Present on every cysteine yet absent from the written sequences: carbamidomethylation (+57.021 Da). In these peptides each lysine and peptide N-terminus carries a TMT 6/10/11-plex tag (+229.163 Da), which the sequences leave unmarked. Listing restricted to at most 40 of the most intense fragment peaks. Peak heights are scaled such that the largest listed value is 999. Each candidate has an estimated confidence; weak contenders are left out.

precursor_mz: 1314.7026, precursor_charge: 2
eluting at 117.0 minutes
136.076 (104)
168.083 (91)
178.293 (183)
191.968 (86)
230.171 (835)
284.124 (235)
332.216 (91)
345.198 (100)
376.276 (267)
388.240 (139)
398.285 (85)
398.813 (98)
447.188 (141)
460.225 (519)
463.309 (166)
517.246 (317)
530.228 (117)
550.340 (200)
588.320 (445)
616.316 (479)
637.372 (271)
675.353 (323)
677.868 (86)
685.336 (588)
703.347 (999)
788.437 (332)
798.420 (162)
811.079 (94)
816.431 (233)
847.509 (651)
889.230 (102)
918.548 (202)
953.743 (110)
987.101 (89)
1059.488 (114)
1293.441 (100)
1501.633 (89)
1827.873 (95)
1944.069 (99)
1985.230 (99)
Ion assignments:
  376.276 y1
  463.309 y2
  550.340 y3
  637.372 y4
  847.509 y6
  918.548 y7
  345.198 b1
  460.225 b2
  517.246 b3
  616.316 b4
  703.347 b5
  816.431 b6
  685.336 b5-H2O
  798.420 b6-H2O
  588.320 a4
  675.353 a5
  788.437 a6
  284.124 int PGE
  447.188 int PGEY
  136.076 Imm-Y
  230.171 whole tag
Proposed sequence: DDGVSIPGEYTSFLAPISSSK 99%
Modified residues: only the fixed ones | Theoretical neutral mass: 2627.3736 Da | Mass error: +6.5 ppm | Explained intensity: 79% | Observed mass: 2627.391 Da | Stretches of unproven order: P7-L14, P16-I17

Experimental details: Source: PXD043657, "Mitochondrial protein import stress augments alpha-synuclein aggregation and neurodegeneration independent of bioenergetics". The sample was sourced from Mus musculus. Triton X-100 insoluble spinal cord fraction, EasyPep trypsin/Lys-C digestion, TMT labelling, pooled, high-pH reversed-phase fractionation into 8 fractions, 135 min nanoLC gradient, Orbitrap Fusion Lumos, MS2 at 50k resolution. Sample conditions: material: spinal cord, Triton X-100 insoluble fraction; extract: 0.5% Triton X-100 insoluble fraction. Proteins were cut into peptides with trypsin. MS/MS acquired on Orbitrap Fusion Lumos.